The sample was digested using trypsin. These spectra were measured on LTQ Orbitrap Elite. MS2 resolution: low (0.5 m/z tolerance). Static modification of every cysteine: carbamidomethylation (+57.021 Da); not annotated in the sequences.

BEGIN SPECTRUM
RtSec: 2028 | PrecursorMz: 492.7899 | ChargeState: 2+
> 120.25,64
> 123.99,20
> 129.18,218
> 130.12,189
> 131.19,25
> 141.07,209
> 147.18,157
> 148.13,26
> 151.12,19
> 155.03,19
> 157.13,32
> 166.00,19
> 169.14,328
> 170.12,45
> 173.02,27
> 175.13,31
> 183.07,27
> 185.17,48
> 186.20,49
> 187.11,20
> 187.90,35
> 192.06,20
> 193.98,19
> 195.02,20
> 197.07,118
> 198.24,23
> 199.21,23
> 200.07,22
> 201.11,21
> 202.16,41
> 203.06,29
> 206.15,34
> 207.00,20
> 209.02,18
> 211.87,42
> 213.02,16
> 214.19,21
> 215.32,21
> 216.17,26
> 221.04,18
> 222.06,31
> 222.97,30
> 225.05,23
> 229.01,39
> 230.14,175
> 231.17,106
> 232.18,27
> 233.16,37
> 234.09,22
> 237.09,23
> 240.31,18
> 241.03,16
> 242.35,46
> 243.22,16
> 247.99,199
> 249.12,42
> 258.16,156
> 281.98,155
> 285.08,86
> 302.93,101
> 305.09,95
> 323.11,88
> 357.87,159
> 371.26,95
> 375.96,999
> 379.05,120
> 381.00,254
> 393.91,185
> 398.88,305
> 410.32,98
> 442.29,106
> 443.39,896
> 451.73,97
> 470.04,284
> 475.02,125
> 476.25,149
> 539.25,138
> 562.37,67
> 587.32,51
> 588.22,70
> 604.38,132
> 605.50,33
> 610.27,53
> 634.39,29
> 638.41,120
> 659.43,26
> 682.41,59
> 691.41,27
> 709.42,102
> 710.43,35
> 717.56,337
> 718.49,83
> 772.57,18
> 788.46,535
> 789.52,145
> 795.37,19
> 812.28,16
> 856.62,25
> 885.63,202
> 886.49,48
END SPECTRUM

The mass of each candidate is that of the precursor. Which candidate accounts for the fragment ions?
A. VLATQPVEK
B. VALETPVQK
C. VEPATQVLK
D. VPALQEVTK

Answer: D
Matched b and y ions by option: 8 for A, 4 for B, 7 for C and 12 for D.

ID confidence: 99%
Peak labels:
y1: 147.18
y2: 247.99
y4: 476.25
y5: 604.38
y5^2: 302.93
y6: 717.56
y7: 788.46
y8: 885.63
y8^2: 443.39
b2: 197.07
b6: 638.41
y1-18: 129.18
y5-17: 587.32
a2: 169.14
y5 13C: 605.50
y6 13C: 718.49
y7 13C: 789.52
y8 13C: 886.49